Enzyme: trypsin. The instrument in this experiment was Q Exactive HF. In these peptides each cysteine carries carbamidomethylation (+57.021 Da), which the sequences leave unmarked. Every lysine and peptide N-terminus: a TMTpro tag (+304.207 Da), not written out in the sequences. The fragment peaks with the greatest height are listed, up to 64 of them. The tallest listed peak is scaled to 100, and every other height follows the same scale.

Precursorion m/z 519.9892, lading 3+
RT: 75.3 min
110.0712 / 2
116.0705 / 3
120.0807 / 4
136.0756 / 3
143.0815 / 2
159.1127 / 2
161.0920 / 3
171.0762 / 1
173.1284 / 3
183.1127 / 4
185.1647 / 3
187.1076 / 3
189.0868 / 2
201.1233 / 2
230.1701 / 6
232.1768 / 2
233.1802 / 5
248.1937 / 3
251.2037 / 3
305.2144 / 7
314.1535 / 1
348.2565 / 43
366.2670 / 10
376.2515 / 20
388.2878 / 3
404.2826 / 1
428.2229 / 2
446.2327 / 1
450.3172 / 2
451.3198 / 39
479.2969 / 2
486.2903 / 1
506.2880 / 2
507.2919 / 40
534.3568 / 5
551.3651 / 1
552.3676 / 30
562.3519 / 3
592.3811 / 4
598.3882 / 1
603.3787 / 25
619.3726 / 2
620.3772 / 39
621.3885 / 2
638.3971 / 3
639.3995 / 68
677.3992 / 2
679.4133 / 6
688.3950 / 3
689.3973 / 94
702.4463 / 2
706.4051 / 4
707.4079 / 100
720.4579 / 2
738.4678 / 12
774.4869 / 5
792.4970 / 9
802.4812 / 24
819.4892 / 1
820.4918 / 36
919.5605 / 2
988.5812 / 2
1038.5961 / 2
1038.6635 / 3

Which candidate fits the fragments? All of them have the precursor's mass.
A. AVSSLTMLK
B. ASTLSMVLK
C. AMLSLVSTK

C, i.e. AMLSLVSTK. Matches (b and y ions) = 3 for A, 2 for B and 10 for C.

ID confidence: high
Peaks accounted for: {"451.3198": "y1", "552.3676": "y2", "639.3995": "y3", "738.4678": "y4", "376.2515": "b1", "507.2919": "b2", "620.3772": "b3", "707.4079": "b4", "820.4918": "b5", "919.5605": "b6", "534.3568": "y2-H2O", "621.3885": "y3-H2O", "720.4579": "y4-H2O", "689.3973": "b4-H2O", "802.4812": "b5-H2O", "988.5812": "b7-H2O", "348.2565": "a1", "479.2969": "a2", "592.3811": "a3", "679.4133": "a4", "792.4970": "a5", "159.1127": "internal-VS-CO", "161.0920": "internal-ST-CO", "171.0762": "internal-ST-H2O", "173.1284": "internal-LS-CO", "183.1127": "internal-LS-H2O", "187.1076": "internal-VS", "189.0868": "internal-ST", "201.1233": "internal-LS", "305.2144": "whole tag"}